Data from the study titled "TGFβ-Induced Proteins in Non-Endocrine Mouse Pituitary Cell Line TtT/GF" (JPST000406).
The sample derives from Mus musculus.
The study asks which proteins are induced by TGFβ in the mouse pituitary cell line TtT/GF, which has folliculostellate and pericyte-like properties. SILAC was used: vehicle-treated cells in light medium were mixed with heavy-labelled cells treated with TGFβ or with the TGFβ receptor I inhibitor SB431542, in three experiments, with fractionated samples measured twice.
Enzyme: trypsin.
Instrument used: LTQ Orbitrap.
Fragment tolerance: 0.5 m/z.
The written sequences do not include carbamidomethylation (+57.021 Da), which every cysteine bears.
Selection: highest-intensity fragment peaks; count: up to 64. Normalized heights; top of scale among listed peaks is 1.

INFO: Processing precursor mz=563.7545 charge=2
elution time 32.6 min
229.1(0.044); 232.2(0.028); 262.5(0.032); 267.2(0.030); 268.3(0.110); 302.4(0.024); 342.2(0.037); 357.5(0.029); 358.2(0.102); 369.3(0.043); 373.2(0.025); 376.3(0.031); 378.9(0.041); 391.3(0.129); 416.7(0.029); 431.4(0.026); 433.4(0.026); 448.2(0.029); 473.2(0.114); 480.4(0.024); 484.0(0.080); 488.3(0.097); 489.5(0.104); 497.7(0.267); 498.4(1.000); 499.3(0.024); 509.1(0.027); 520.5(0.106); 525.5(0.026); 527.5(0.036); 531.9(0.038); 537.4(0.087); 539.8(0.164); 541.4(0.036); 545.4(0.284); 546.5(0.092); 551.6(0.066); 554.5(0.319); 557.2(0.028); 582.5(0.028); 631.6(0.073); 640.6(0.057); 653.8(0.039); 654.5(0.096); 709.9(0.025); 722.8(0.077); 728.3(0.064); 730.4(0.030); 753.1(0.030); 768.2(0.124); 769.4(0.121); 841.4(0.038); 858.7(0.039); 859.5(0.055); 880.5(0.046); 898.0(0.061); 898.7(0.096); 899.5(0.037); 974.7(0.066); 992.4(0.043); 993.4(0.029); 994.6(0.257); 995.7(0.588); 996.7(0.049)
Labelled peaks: 229.1 b2+ | 268.3 y2+ | 358.2 b3+ | 473.2 b4+ | 489.5 y9-H2O++ | 498.4 y9++ | 554.5 precursor-H2O++ | 654.5 y6+ | 730.4 b7+ | 841.4 b8-H2O+ | 859.5 b8+ | 880.5 y8-H2O+ | 898.7 y8+ | 995.7 y9+ | 996.7 y9+ isotope
Top candidate: MPEDGLSEDK[Label:13C(6)]
How sure: 0.99
Alternative assignments: none
Elemental formula: C39[13C]6H73N11O20S
Precursor mass error: -1.0 ppm
Share of listed intensity explained: 46%
Bonds covered: 6 of 9
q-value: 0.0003
Measured neutral mass: 1125.494 Da